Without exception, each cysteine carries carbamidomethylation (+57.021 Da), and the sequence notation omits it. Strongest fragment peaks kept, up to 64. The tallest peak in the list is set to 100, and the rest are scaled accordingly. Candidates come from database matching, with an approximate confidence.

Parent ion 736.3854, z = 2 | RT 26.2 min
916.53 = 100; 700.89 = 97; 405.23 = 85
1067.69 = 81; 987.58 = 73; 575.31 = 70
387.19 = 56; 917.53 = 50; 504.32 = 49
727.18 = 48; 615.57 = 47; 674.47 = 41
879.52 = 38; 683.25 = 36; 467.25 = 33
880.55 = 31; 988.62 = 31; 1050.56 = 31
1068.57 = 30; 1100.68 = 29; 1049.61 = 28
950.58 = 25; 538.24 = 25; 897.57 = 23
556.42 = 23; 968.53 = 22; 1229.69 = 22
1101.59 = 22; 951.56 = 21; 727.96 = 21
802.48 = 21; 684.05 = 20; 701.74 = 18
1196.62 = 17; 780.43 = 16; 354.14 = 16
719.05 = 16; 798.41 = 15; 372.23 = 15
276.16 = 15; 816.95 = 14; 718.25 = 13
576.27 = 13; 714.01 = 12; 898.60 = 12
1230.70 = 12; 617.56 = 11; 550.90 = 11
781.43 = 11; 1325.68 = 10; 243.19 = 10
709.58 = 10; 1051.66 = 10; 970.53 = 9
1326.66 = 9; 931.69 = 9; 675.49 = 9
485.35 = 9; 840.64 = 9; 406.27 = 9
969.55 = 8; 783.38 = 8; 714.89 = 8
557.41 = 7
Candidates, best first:
- EIELANQVAVEEK: 99%
PTMs: none; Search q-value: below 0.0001; Neutral mass: 1470.756 Da
Explained peaks:
- b2, 243.19
- y2, 276.16
- b3-H2O, 354.14
- b3, 372.23
- y3, 405.23
- y3 iso1, 406.27
- b4-H2O, 467.25
- b4, 485.35
- y4, 504.32
- y10++, 550.90
- b5, 556.42
- y5, 575.31
- y5 iso1, 576.27
- y11++, 615.57
- y6, 674.47
- y6 iso1, 675.49
- precursor-H2O++, 727.18
- b7-H2O, 780.43
- b7, 798.41
- y7, 802.48
- b8-H2O, 879.52
- b8, 897.57
- b8 iso1, 898.60
- y8, 916.53
- y8 iso1, 917.53
- b9-H2O, 950.58
- b9, 968.53
- y9-NH3, 970.53
- y9, 987.58
- y9 iso1, 988.62
- b10-H2O, 1049.61
- b10, 1067.69
- b10 iso1, 1068.57
- y10, 1100.68
- y10 iso1, 1101.59
- b11, 1196.62
- y11, 1229.69
- y11 iso1, 1230.70
- b12, 1325.68
- b12 iso1, 1326.66

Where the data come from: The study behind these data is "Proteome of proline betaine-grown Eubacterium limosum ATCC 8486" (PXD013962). The sample material stems from Eubacterium limosum. Recorded for this sample: strain: ATCC 8486; material: cells; medium: defined medium with 50 mM proline betaine; treatment: growth substrate proline betaine. Digestion was done with trypsin. Which instrument? Orbitrap Fusion. Fragment m/z values are accurate only to about 0.5.